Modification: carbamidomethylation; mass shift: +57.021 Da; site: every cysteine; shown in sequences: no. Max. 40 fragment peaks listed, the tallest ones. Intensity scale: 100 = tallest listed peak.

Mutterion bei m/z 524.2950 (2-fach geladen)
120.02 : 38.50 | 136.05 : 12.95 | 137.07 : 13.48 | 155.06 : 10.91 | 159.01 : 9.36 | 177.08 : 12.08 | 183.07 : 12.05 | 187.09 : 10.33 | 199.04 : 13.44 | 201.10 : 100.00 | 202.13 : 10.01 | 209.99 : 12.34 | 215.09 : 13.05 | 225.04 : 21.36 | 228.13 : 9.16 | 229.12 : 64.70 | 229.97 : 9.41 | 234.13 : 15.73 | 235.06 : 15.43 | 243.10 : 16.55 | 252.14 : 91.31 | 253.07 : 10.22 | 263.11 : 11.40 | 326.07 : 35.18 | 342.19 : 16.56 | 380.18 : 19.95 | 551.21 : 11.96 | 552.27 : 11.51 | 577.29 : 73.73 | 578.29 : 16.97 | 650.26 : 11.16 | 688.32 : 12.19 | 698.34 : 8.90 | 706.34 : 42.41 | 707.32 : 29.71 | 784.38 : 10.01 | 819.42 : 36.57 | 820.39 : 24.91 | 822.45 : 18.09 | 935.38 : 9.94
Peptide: DLIEPLDPK(+8)
Conf.: 0.99
Formula: C41[13C]6H78N8[15N]2O16 | Calculated mass: 1046.5739 Da | Precursor error: +1.5 ppm | Explained intensity: 56% | Cleavages seen: 5 of 8 | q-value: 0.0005
Matched peaks:
y1-H2O	137.07
y1	155.06
a2	201.10
b2	229.12
y2-H2O	234.13
y2	252.14
b3	342.19
y5	577.29
y5 13C	578.29
y6-H2O	688.32
y6	706.34
y7	819.42
y7 13C	820.39

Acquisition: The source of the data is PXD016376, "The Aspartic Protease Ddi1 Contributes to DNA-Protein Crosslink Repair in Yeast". The sample material stems from Saccharomyces cerevisiae. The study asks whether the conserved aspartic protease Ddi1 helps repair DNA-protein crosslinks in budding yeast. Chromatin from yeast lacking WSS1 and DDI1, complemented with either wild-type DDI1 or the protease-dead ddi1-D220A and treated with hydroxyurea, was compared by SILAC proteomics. Conditions of this sample: material: chromatin fraction. Proteolytic enzyme: trypsin. The measurements used Orbitrap Fusion as the mass spectrometer and HCD for fragmentation. Low-resolution MS/MS; allow 0.5 m/z on fragment masses.